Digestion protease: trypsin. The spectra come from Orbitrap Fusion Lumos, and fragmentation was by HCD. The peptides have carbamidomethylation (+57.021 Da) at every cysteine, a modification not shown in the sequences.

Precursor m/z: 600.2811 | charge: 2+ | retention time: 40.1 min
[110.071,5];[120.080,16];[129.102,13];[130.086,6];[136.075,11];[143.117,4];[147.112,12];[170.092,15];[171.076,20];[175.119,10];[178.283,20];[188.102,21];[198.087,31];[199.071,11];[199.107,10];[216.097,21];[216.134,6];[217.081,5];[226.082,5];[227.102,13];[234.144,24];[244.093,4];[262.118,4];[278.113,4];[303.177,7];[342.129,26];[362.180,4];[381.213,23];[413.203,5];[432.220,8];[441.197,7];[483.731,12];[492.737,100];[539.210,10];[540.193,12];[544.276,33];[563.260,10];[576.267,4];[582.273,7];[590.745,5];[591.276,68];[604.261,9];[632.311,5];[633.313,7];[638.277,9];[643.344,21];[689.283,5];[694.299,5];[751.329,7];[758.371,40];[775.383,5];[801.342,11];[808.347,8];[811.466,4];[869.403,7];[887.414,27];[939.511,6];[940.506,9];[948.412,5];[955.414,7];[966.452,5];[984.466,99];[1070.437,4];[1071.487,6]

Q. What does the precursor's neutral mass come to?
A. 1198.548 Da, the result of (m/z minus 1.00728) times 2.

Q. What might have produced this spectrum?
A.
1. QSPEDVYFSK (confidence 0.99)

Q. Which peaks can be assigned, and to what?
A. 120.080 [Imm-F]; 129.102 [y1-H2O]; 130.086 [y1-NH3]; 136.075 [Imm-Y]; 147.112 [y1]; 188.102 [a2]; 198.087 [b2-H2O]; 199.071 [b2-NH3]; 199.107 [int(PE-CO)]; 216.097 [b2]; 216.134 [y2-H2O]; 227.102 [int(PE)]; 234.144 [y2]; 342.129 [int(PED)]; 381.213 [y3]; 441.197 [int(PEDV)]; 483.731 [y8-H2O++]; 492.737 [y8++]; 539.210 [b5-H2O]; 540.193 [b5-NH3]; 544.276 [y4]; 591.276 [parent-H2O++]; 604.261 [int(PEDVY)]; 638.277 [b6-H2O]; 643.344 [y5]; 751.329 [int(PEDVYF)]; 758.371 [y6]; 801.342 [b7-H2O]; 869.403 [y7-H2O]; 887.414 [y7]; 948.412 [b8-H2O]; 966.452 [y8-H2O]; 984.466 [y8]